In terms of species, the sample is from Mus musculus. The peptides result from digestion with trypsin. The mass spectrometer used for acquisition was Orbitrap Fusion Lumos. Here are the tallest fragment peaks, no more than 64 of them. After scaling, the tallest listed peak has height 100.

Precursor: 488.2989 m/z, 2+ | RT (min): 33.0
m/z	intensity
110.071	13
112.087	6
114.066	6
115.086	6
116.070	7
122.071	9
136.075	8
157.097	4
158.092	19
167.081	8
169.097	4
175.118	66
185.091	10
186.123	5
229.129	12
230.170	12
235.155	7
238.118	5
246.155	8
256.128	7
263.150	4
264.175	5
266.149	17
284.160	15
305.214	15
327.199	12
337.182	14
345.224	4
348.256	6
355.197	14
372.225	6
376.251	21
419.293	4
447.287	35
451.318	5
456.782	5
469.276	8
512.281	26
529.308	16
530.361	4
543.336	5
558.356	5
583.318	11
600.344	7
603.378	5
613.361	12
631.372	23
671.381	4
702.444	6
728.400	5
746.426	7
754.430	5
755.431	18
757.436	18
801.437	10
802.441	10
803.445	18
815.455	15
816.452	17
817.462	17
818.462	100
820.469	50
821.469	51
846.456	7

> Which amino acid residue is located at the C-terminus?
Arginine [R].

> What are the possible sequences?
(tmtpro)-AAPSVAR
Chance of being right: 0.95

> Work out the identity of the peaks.
  175.12 y1
  246.16 y2
  345.22 y3
  529.31 y5
  600.34 y6
  376.25 b1
  447.29 b2
  631.37 b4
  158.09 y1-NH3
  229.13 y2-NH3
  512.28 y5-NH3
  583.32 y6-NH3
  613.36 b4-H2O
  348.26 a1
  419.29 a2
  603.38 a4
  238.12 int(APS-H2O)
  256.13 int(APS)
  266.15 int(PSV-H2O)
  284.16 int(PSV)
  355.20 int(APSV)
  112.09 imm R-NH3
  305.21 intact tag

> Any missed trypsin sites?
It has none.